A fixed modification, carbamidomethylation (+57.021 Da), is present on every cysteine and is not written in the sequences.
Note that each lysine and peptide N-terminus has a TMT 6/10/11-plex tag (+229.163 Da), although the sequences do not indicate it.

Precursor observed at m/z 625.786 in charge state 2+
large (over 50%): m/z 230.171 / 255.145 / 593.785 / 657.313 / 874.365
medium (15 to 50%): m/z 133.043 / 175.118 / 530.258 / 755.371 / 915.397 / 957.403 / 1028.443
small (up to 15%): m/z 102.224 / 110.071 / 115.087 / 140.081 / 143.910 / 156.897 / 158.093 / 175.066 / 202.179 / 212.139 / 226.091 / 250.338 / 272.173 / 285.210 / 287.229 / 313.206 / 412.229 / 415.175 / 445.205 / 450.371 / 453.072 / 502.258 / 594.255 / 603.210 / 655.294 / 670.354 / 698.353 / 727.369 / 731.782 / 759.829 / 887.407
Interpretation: M(ox)GCPAGCPR, 99%
Formula: C46[13C]4H84N15[15N]O15S3 | Share of listed intensity explained: 65% | Cleavages seen: 4 of 8 | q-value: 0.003 | Taxon: Homo sapiens | Residues whose order the peaks leave open: G2-C3, P4-C7
Assigned peaks: immonium C(cam) (133.043), y1-17 (158.093), y1 (175.118), whole tag (230.171), y2-17 (255.145), y2 (272.173), y3-17 (415.175), b3-64 (530.258), precursor-64^2+ (593.785), b3 (594.255), y6 (657.313), b5-64 (698.353), b6-64 (755.371), y8 (874.365), b7-64 (915.397)

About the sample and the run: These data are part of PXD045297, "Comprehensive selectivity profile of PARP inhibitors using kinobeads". The biological material was derived from Homo sapiens. Recorded for this sample: material: lysate mix of HEK293, K-562, HepG2 cells and placenta; method: kinobeads pull-down, TMT labelled. Proteins were subjected to digestion with trypsin.